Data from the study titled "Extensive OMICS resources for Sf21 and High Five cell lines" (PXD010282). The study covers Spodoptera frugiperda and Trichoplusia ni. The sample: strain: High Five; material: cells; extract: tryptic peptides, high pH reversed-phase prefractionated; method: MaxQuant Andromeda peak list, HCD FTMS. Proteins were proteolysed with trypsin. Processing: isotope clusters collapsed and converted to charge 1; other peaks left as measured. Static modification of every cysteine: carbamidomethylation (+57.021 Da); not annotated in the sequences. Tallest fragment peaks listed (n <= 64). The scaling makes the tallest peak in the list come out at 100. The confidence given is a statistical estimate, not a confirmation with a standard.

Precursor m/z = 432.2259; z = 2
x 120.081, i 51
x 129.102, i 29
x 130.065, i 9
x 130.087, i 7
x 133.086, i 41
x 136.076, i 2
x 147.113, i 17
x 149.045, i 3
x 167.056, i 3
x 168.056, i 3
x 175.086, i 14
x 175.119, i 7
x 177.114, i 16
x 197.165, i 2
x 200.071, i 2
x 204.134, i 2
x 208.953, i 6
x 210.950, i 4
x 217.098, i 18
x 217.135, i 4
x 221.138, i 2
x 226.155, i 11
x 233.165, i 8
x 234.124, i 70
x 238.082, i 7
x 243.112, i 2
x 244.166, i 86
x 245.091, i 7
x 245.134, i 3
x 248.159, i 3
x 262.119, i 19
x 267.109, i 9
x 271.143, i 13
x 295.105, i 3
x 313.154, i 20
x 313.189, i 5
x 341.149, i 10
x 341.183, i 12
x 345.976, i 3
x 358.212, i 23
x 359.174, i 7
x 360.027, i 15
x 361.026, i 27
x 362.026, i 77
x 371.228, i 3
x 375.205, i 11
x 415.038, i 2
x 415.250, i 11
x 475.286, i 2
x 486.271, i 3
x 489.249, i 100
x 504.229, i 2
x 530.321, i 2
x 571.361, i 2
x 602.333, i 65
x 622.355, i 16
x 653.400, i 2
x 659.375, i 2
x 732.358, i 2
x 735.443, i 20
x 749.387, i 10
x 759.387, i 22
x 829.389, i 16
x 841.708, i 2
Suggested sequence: NFIMNPK - 99%
Elemental formula: C39H62N10O10S
Mass error: +0.2 ppm
Bonds covered: 5 of 6
Observed mass: 862.437 Da
Explained peaks:
- immonium F, 120.081
- y1-H2O, 129.102
- y1-NH3, 130.087
- y1, 147.113
- int. IM-CO, 217.135
- y2-H2O, 226.155
- a2, 234.124
- y2, 244.166
- b2-NH3, 245.091
- int. IM, 245.134
- b2, 262.119
- y3-NH3, 341.183
- y3, 358.212
- int. IMN, 359.174
- b3, 375.205
- y4, 489.249
- y5, 602.333